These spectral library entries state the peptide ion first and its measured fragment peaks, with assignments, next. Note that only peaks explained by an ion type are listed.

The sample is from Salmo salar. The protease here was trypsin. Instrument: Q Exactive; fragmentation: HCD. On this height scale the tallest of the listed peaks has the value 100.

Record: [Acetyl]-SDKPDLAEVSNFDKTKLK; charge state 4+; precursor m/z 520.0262
147.113: 26 y1
173.092: 18 AE-CO internal
201.087: 21 AE internal
201.123: 39 DL-CO internal
202.082: 20 SN internal
213.087: 20 PD internal
229.118: 11 DL internal
230.150: 6 KT internal
242.187: 7 y2-H2O
244.129: 21 DK internal
260.197: 23 y2
326.171: 29 PDL internal
349.151: 7 SNF internal
355.159: 8 b3-H2O
373.173: 9 b3
388.292: 7 y3
397.207: 9 PDLA internal
440.267: 11 y7²⁺
454.266: 7 KPDL internal
456.212: 8 DKPD internal
489.340: 17 y4
497.289: 12 y8²⁺
531.799: 9 y9-H2O²⁺
532.297: 15 y9-NH3²⁺
540.805: 56 y9²⁺
567.241: 10 b5-H2O
581.340: 7 y10-H2O²⁺
581.832: 7 y10-NH3²⁺
585.251: 100 b5
590.340: 32 y10²⁺
617.435: 21 y5
645.855: 20 y11-H2O²⁺
654.861: 19 y11²⁺
670.342: 15 a6
680.322: 14 b6-H2O
690.377: 11 y12²⁺
698.334: 54 b6
732.459: 23 y6
769.374: 13 b7
879.529: 22 y7
898.416: 7 b8
993.575: 12 y8
1080.606: 30 y9
Confidence in the match: firm

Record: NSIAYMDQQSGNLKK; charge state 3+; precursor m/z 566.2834
129.102: 70 y1-H2O
130.086: 12 y1-NH3
136.076: 100 imm. Y
147.113: 31 y1
173.129: 30 SI-CO internal
174.087: 58 a2
184.071: 10 b2-H2O
185.128: 8 IA internal
201.123: 10 SI internal
202.083: 39 b2
207.113: 47 AY-CO internal
235.108: 18 AY internal
257.125: 7 QQ internal
275.209: 9 y2
297.155: 14 b3-H2O
298.138: 11 b3-NH3
315.167: 17 b3
410.140: 10 YMD internal
509.273: 9 y9²⁺
559.358: 12 y5
574.792: 16 y10²⁺
646.388: 47 y6
656.327: 31 y11²⁺
691.847: 12 y12²⁺
757.419: 13 y7-NH3
774.446: 13 y7
885.481: 35 y8-NH3
902.508: 14 y8
1000.512: 11 y9-NH3
1017.537: 46 y9
1148.577: 40 y10
Confidence in the match: firm

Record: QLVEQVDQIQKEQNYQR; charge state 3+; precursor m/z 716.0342
175.119: 29 y1
214.154: 78 a2
224.140: 29 b2-H2O
229.116: 15 VE internal
240.097: 15 EQ-H2O internal
242.150: 28 b2
258.107: 19 EQ internal
323.207: 20 b3-H2O
324.192: 17 b3-NH3
343.161: 24 QVD internal
357.176: 33 VEQ internal
538.270: 19 y8-H2O²⁺
580.286: 29 y4
659.339: 19 y10-NH3²⁺
708.340: 28 y5
725.350: 23 y11²⁺
725.856: 28 y11²⁺ 13C
774.895: 19 y12²⁺
794.411: 23 b7-H2O
829.919: 21 y13-H2O²⁺
830.412: 26 y13-NH3²⁺
837.383: 100 y6
922.469: 30 b15²⁺
952.984: 21 y15²⁺
965.475: 93 y7
1093.536: 94 y8
Confidence in the match: firm